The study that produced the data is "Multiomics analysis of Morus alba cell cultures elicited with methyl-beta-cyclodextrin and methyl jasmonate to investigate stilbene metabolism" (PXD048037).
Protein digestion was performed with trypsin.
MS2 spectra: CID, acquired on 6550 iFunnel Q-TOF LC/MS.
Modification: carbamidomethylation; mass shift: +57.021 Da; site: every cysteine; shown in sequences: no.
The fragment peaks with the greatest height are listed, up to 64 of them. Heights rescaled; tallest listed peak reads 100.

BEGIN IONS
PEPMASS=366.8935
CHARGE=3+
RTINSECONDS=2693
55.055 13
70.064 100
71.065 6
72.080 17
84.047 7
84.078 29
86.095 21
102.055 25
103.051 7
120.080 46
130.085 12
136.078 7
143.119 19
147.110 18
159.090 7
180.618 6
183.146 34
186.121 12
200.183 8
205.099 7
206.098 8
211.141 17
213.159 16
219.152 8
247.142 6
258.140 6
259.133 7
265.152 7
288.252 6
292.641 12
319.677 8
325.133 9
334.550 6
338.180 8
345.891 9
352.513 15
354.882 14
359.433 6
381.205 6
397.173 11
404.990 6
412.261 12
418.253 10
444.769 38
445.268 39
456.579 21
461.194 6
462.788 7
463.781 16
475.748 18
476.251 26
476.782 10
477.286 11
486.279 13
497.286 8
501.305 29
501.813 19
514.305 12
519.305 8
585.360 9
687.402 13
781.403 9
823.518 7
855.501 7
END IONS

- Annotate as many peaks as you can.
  [(70.064, "imm(P)"), (120.080, "imm(F)"), (445.268, "y7^2+i"), (444.769, "y7^2"), (183.146, "a2"), (501.305, "y8^2"), (102.055, "imm(E)"), (86.095, "imm(L/I)"), (147.110, "y1"), (211.141, "b2"), (72.080, "imm(V)"), (213.159, "int LV"), (130.085, "y1-NH3"), (412.261, "b7^2"), (514.305, "b4"), (477.286, "b8^2+i"), (476.782, "b8^2"), (585.360, "y5"), (497.286, "b4-NH3"), (259.133, "y2-NH3"), (823.518, "b7"), (258.140, "y2-H2O")]

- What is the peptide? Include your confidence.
  PIFRPLVEK
How sure: strong

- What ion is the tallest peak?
  mz=70.064; ion=imm(P); description=the immonium ion of proline